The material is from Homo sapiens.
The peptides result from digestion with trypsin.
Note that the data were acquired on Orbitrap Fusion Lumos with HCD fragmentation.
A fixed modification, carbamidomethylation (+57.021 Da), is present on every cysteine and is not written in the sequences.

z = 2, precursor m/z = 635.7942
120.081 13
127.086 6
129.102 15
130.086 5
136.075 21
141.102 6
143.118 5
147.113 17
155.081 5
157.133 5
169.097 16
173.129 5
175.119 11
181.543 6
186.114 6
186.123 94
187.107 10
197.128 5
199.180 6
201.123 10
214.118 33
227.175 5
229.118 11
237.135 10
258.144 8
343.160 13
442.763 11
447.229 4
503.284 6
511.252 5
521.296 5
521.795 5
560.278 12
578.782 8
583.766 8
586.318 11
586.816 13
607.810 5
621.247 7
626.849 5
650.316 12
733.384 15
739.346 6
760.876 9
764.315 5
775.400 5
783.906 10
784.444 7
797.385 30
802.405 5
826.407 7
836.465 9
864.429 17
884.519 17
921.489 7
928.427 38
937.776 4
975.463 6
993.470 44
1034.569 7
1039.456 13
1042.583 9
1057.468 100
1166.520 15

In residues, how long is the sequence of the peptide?
Peptide length = 10 residues.

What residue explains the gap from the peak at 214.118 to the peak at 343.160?
Here the gap is 129.042, a match for glutamate (E) with its residue mass of 129.043.

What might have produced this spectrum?
NVEMFM(ox)NIEK 99%

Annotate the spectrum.
147.113: y1
503.284: y4
650.316: y5
797.385: y6
928.427: y7
1057.468: y8
214.118: b2
343.160: b3
129.102: y1-H2O
130.086: y1-NH3
258.144: y2-H2O
586.318: y5-CH4SO
733.384: y6-CH4SO
864.429: y7-CH4SO
993.470: y8-CH4SO
1039.456: y8-H2O
186.123: a2
201.123: VE-CO internal
229.118: VE internal
120.081: immonium F

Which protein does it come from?
SWI/SNF complex subunit SMARCC1 (SMARCC1, Q92922), residues 148 to 157.